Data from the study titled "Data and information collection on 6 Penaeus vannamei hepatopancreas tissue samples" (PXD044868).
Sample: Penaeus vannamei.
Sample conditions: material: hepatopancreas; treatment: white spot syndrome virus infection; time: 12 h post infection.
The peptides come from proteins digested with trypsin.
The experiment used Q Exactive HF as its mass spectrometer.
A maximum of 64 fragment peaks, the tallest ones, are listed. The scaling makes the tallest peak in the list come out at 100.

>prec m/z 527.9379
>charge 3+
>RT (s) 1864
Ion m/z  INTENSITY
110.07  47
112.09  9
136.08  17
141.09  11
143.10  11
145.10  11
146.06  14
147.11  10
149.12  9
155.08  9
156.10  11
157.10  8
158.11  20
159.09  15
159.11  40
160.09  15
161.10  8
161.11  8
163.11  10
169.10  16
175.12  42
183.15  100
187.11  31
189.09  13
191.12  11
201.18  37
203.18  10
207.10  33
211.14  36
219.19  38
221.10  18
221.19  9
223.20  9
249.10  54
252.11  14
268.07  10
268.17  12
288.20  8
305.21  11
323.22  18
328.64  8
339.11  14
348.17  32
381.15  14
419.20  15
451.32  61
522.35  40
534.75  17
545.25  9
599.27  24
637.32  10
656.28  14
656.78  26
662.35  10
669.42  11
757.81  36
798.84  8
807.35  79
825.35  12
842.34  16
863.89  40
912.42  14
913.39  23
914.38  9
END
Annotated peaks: H immonium = 110.07, b2 = 252.11, b5(2+) = 328.64, b3 = 381.15, y1 = 451.32, y2 = 522.35, b5 = 656.28, y3 = 669.42, b7 = 842.34, b8 = 913.39
Rank 1: HNEFQADAFAK[+304.2054] (0.99)
Chemical formula: C64[13C]7H104N19[15N]O21
Theoretical neutral mass: 1580.7890 Da
Precursor mass error: +1.8 ppm
Explained intensity: 18%
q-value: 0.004
Measured neutral mass: 1580.792 Da